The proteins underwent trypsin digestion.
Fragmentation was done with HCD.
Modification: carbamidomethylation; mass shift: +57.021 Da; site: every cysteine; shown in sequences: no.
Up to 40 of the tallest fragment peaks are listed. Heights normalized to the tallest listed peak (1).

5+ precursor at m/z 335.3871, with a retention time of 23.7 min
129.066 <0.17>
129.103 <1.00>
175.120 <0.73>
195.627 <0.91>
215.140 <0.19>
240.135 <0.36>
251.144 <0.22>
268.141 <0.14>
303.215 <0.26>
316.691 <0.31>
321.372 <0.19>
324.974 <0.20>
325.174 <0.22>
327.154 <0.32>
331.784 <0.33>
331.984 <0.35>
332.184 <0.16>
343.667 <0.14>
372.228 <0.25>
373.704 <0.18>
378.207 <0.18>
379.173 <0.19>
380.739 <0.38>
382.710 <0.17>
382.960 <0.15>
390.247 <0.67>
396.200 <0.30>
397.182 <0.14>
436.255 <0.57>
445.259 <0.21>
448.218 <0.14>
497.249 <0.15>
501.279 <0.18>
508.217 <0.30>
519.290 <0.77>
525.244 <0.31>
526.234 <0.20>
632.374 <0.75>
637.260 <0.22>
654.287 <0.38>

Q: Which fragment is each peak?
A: 195.627 -> y3++, 519.290 -> y4, 632.374 -> y5, 175.120 -> y1, 390.247 -> y3, 436.255 -> y7-H2O++, 380.739 -> y6++, 654.287 -> b5-NH3, 331.984 -> parent-NH3^5, 331.784 -> parent-H2O^5, 327.154 -> b5-H2O++, 525.244 -> b4-NH3, 316.691 -> y5++, 396.200 -> b3-NH3, 303.215 -> y2, 372.228 -> y6-NH3++, 251.144 -> y4-H2O++, 445.259 -> y7++, 501.279 -> y4-H2O, 332.184 -> parent-NH3^5 isotope, 448.218 -> b7-H2O++

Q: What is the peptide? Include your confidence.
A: QQREELEKLESKR
Confidence: 0.99

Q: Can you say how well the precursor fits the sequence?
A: The theoretical m/z is 335.3854, which gives an error of +5.2 ppm.